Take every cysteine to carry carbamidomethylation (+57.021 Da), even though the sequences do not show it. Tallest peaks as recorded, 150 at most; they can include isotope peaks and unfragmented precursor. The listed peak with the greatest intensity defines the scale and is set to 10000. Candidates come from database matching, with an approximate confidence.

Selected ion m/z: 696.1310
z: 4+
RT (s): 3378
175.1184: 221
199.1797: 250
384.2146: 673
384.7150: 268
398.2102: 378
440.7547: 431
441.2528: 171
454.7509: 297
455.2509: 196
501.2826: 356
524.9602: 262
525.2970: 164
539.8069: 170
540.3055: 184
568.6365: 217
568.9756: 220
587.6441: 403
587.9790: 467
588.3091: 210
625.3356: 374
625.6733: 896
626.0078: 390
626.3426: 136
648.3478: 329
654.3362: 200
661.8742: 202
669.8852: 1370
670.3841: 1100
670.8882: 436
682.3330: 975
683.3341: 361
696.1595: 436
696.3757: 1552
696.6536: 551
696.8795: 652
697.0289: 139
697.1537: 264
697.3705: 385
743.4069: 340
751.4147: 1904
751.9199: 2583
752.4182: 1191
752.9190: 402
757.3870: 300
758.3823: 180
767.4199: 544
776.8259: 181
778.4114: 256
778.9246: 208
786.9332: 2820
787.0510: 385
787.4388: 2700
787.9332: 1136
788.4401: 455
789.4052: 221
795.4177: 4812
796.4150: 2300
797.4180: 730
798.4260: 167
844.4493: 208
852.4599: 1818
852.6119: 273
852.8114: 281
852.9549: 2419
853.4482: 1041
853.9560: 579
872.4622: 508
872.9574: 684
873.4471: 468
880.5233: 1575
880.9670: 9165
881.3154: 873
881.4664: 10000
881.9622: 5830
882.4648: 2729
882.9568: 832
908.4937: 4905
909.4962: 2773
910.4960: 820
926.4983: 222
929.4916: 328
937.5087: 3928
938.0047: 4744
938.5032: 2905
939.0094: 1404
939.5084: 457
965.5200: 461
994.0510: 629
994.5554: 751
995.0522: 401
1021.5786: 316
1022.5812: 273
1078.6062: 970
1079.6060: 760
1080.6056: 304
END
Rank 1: FGRYSALIIGMAYGAKRYSYLKPR
Certainty: good, 90%
Modifications: none
Elemental formula: C130H201N35O31S
Error: +0.0 ppm
Intensity explained: 84%
Cleavages seen: 10 of 23
Protein's organism: Mus musculus
Measured neutral mass: 2780.495 Da
Interpreted peaks: 175.12 y1, 398.21 b7²⁺, 454.75 b8²⁺, 455.25 b8²⁺ isotope, 501.28 y12³⁺, 524.96 y13³⁺, 525.30 y13³⁺ isotope, 539.81 b10²⁺, 540.31 b10²⁺ isotope, 568.64 y14³⁺, 568.98 y14³⁺ isotope, 587.64 y15³⁺, 587.98 y15³⁺ isotope, 588.31 y15³⁺ 2nd isotope, 625.34 y16³⁺, 654.34 a6, 669.89 y11²⁺, 670.38 y11²⁺ isotope, 670.89 y11²⁺ 2nd isotope, 682.33 b6, 683.33 b6 isotope, 751.41 y12²⁺, 751.92 y12²⁺ isotope, 752.42 y12²⁺ 2nd isotope, 752.92 y12²⁺ 3rd isotope, 767.42 a7, 778.41 y13-NH3²⁺, 786.93 y13²⁺, 787.44 y13²⁺ isotope, 787.93 y13²⁺ 2nd isotope, 788.44 y13²⁺ 3rd isotope, 795.42 b7, 796.42 b7 isotope, 797.42 b7 2nd isotope, 798.43 b7 3rd isotope, 852.46 y14²⁺, 852.95 y14²⁺ isotope, 872.46 y15-NH3²⁺, 872.96 y15-NH3²⁺ isotope, 880.97 y15²⁺, 881.47 y15²⁺ isotope, 881.96 y15²⁺ 2nd isotope, 882.46 y15²⁺ 3rd isotope, 908.49 b8, 909.50 b8 isotope, 910.50 b8 2nd isotope, 926.50 y7, 937.51 y16²⁺, 938.00 y16²⁺ isotope, 938.50 y16²⁺ 2nd isotope, 939.01 y16²⁺ 3rd isotope, 994.05 y17²⁺, 994.56 y17²⁺ isotope, 995.05 y17²⁺ 2nd isotope, 1021.58 b9, 1022.58 b9 isotope, 1078.61 b10, 1079.61 b10 isotope, 1080.61 b10 2nd isotope

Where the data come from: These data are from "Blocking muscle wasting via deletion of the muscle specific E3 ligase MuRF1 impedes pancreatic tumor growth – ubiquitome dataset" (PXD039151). Material from Mus musculus was analysed. Tibialis anterior muscles pooled per group (3-6 mice), proteins extracted and trypsin digested, diGly (K-ε-GG) peptides enriched with the PTMScan Ubiquitin Remnant Motif kit, LC-MS/MS on Orbitrap Fusion Lumos. The sample: material: tibialis anterior muscle (pooled); extract: diGly (K-ε-GG) ubiquitin remnant peptide enrichment. Protease for the digest: trypsin. Instrument: Orbitrap Fusion Lumos; fragmentation: HCD.